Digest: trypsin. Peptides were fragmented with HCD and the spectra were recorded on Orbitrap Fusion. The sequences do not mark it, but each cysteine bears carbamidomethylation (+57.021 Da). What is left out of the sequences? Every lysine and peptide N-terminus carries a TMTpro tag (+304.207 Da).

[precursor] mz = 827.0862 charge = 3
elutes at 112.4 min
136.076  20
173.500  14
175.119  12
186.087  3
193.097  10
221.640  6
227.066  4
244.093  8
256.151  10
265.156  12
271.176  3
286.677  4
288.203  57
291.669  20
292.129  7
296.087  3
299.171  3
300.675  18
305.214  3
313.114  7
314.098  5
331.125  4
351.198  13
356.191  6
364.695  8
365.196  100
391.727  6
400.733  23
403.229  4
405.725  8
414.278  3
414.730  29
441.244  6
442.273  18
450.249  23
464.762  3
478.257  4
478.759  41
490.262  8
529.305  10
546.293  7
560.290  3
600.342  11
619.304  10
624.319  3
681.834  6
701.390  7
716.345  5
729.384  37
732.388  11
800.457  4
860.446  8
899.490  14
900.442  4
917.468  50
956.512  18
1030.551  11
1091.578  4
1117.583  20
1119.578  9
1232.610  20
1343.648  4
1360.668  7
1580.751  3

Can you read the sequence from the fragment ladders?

Charge 3+ and m/z 827.0862 put the neutral mass of the precursor at 2478.237 Da.

y series, reading in from the C-terminus, initial value water plus a proton (19.018):
y1 175.119: +156.101 = R
y2 288.203: +113.084 = L/I
y3 403.229: +115.026 = D
y4 490.262: +87.033 = S
y5 619.304: +129.042 = E
y6 732.388: +113.084 = L/I
y7 860.446: +128.058 = Q
y8 917.468: +57.022 = G
y9 1030.551: +113.083 = L/I
y10 1117.583: +87.032 = S
y11 1232.610: +115.027 = D
y12 1360.668: +128.058 = Q
y14 1580.751: +220.083 = a gap consistent with G + Y
Interval from the last y ion to the full peptide (MH+): 898.49 = a stretch of undetermined residues

Start at 1.007 (a proton) and follow the b series from the N-terminus:
b1 442.273: +441.266 = H with the terminal +304.21
b2 529.305: +87.032 = S
b3 600.342: +71.037 = A
b4 729.384: +129.042 = E
b6 899.490: +170.106 = a gap consistent with A + V, or G + L/I
b7 956.512: +57.022 = G
b8 1119.578: +163.066 = Y

These steps get as far as HSAE[170.106]GYQDSLGQLESDLR, leaving the gaps open. Each L may be isoleucine.

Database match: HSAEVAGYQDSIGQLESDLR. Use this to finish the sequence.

170.106 Da is VA, whose residues add up to 170.106.
Whole peptide: calculated 2478.231 Da, measured 2478.237.

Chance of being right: 0.99
Fragment assignments: 136.08 imm. Y | 175.12 y1 | 186.09 int(GQ) | 221.64 b1++ | 244.09 int(QD) | 256.15 b2-H2O++ | 265.16 b2++ | 271.18 y2-NH3 | 288.20 y2 | 291.67 b3-H2O++ | 292.13 int(YQ) | 299.17 int(IGQ) | 300.68 b3++ | 305.21 whole tag | 313.11 int(QDS-H2O) | 331.13 int(QDS) | 356.19 b4-H2O++ | 365.20 b4++ | 403.23 y3 | 405.73 b5-H2O++ | 414.28 a1 | 414.73 b5++ | 441.24 b6-H2O++ | 442.27 b1 | 450.25 b6++ | 478.76 b7++ | 490.26 y4 | 529.31 b2 | 560.29 b8++ | 600.34 b3 | 619.30 y5 | 624.32 b9++ | 681.83 b10++ | 701.39 a4 | 716.35 b11-H2O++ | 729.38 b4 | 732.39 y6 | 860.45 y7 | 899.49 b6 | 900.44 y8-NH3 | 917.47 y8 | 956.51 b7 | 1030.55 y9 | 1091.58 a8 | 1117.58 y10 | 1119.58 b8 | 1232.61 y11 | 1343.65 y12-NH3 | 1360.67 y12 | 1580.75 y14